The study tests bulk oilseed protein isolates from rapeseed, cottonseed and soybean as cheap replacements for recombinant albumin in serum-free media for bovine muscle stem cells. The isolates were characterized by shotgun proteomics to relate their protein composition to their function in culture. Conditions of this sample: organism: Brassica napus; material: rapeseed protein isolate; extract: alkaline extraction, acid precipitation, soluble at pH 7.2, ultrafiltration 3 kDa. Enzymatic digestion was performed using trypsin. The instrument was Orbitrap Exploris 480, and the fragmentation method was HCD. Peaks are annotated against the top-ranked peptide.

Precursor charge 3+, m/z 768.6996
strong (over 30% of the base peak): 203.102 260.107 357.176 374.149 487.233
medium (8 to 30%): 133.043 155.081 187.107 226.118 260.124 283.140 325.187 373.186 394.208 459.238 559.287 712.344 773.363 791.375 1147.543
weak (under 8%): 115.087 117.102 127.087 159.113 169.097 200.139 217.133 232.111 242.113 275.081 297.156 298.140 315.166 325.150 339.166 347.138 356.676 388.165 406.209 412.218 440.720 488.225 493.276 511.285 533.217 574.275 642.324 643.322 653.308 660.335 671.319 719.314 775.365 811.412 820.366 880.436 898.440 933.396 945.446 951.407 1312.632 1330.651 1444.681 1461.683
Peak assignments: 127.087 internal PG-CO, 133.043 immonium C(cam), 155.081 internal PG, 159.113 internal VS-CO, 169.097 internal VS-H2O, 187.107 internal VS, 203.102 y2, 226.118 internal PQ, 232.111 a2, 242.113 y3-H2O, 260.107 b2, 260.124 y3, 275.081 internal C(+57.02)N, 315.166 internal QK(+58.01), 325.187 internal NIP, 339.166 y4-H2O, 347.138 internal SVC(+57.02), 357.176 y4, 373.186 internal PFQ, 374.149 b3, 388.165 internal C(+57.02)NI, 412.218 internal PQVS, 459.238 a4, 487.233 b4, 511.285 internal PQVSV, 533.217 internal C(+57.02)PFQ, 559.287 internal PFQK(+58.01), 574.275 y10²⁺, 660.335 internal PFQK(+58.01)T, 671.319 internal PQVSVC(+57.02), 712.344 b6, 775.365 y7, 791.375 internal PFQK(+58.01)TM, 811.412 b7, 880.436 b8-H2O, 898.440 b8, 1147.543 y10
Candidates, best first:
  VC(+57.02)NIPQVSVC(+57.02)PFQK(+58.01)TMPGPS | moderate
Precursor neutral mass: 2303.077 Da